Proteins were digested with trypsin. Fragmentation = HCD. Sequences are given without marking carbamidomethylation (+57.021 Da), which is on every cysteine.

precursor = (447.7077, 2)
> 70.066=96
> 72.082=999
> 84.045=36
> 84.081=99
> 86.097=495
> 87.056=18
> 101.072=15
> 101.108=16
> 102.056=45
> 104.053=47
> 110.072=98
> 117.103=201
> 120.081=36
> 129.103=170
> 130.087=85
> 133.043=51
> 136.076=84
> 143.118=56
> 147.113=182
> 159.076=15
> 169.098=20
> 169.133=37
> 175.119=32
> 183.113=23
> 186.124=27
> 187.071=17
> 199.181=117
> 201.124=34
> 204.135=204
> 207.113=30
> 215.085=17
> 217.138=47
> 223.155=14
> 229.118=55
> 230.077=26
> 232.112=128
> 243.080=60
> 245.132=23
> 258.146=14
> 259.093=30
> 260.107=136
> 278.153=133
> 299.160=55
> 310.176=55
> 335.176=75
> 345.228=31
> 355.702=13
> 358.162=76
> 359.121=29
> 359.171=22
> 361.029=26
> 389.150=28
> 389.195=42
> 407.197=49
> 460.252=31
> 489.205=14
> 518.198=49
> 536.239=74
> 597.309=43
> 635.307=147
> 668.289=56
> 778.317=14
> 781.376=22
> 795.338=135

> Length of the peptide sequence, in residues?
It has 7 residues.

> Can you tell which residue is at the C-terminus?
Residue: lysine (K).

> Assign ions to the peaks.
mz,ion
147.113,y1
278.153,y2
407.197,y3
536.239,y4
635.307,y5
795.338,y6
260.107,b2
129.103,y1-H2O
130.087,y1-NH3
778.317,y6-NH3
232.112,a2
201.124,VE-CO internal
229.118,VE internal
259.093,EE internal
358.162,VEE internal
389.150,CVE internal
489.205,VEEM internal
72.082,Imm-V
84.045,Imm-E-H2O
84.081,Imm-K-NH3
101.108,Imm-K
102.056,Imm-E
104.053,Imm-M
133.043,Imm-C(cam)

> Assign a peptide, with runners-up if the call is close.
VCVEEMK
Probability correct: 99%

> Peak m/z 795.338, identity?
The identity of the m/z 795.338 peak is y6: the last 6 residues (CVEEMK), charge 1+.

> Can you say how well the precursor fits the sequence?
theoretical_mz=447.7066; error=+2.4 ppm.

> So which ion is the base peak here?
Identity of m/z 72.082: Imm-V - the immonium ion of valine.